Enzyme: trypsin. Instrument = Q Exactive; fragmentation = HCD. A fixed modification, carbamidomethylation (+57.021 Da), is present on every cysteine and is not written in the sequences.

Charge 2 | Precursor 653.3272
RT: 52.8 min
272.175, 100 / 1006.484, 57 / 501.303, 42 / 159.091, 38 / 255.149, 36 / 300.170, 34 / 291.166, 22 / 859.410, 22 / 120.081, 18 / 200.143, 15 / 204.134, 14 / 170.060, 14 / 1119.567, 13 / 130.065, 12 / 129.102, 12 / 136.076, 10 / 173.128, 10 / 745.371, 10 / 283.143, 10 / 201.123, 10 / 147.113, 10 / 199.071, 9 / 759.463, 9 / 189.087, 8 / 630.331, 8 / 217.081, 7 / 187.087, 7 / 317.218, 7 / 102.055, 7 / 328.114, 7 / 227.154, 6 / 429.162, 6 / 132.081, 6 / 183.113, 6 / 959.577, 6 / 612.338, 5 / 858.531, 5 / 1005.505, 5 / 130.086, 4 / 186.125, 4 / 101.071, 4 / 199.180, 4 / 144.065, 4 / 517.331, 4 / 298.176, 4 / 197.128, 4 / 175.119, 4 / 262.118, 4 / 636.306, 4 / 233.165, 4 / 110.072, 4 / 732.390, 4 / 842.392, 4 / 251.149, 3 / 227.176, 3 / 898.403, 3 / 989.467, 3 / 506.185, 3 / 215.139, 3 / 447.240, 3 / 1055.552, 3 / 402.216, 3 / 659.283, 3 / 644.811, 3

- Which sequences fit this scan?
  WLFNDEPISGK
Chance of being right: 99%

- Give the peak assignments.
  y1 at 147.11 | y2 at 204.13 | y3 at 291.17 | y5 at 501.30 | y7 at 745.37 | y8 at 859.41 | y9 at 1006.48 | y10 at 1119.57 | b2 at 300.17 | b3 at 447.24 | y1-18 at 129.10 | y1-17 at 130.09 | y2-18 at 186.13 | y6-18 at 612.34 | y8-17 at 842.39 | b5-17 at 659.28 | a2 at 272.18 | precursor-17(2+) at 644.81 | internal IS-28 at 173.13 | internal IS-18 at 183.11 | internal IS at 201.12 | internal FN at 262.12 | internal PIS at 298.18 | internal FNDE at 506.19 | Imm-E at 102.06 | Imm-F at 120.08 | Imm-W at 159.09

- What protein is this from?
  Ig-like domain-containing protein (PSYICH_LOCUS13317, A0A9P0D3B4), residues 2034 to 2044.